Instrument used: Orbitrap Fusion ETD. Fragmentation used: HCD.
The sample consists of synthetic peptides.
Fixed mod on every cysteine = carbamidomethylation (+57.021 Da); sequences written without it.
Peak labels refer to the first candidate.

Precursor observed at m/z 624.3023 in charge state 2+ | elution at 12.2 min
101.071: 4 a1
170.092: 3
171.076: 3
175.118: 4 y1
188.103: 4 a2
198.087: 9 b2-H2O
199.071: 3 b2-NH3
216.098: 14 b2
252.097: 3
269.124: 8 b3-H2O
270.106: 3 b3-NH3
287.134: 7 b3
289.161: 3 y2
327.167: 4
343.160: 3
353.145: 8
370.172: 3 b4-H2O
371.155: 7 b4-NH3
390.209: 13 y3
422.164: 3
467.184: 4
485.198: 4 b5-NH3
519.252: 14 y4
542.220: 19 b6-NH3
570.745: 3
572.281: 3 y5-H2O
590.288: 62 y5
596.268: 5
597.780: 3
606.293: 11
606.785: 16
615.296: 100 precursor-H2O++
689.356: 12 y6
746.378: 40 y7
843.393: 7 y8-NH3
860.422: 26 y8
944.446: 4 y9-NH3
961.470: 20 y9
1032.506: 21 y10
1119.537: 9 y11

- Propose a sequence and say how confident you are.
  QSATNGVAETNR (secure)